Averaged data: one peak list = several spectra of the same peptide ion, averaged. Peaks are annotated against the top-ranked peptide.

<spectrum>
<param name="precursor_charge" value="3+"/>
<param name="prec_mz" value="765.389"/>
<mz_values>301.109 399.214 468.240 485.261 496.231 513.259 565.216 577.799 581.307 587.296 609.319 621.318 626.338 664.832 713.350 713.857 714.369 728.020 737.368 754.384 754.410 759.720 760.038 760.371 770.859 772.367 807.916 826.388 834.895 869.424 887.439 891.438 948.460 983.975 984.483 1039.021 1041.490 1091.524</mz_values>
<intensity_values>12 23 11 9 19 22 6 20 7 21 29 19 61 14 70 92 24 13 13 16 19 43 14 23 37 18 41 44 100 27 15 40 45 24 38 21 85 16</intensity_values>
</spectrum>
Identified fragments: 587.296 y4 | 887.439 y7 +NSV | 577.799 y10(2+) +GPI | 621.318 y11(2+) +S | 664.832 y12(2+) +S | 713.350 y13(2+) +P | 770.859 y14(2+) +D | 834.895 y15(2+) +Q | 891.438 y16(2+) +I | 948.460 y17(2+) +N | 983.975 y18(2+) +A | 1041.490 y19(2+) +D | 399.214 b4 | 513.259 b5 +N | 626.338 b6 +I | 869.424 b8 +QD | 826.388 y15-NH3(2+) | 496.231 b5-NH3 | 609.319 b6-NH3 | 737.368 b7-NH3 | 485.261 a5 | 301.109 int DAN | 713.857 y13(2+)+i | 714.369 y13(2+)+2i | 984.483 y18(2+)+i
Peptide: LVDANIQDPSSGPINSVQFHR - 98%
Modifications: none; Calculated monoisotopic mass: 2293.1451 Da

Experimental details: Organism: Zea mays. The peptide ions were fragmented by CID.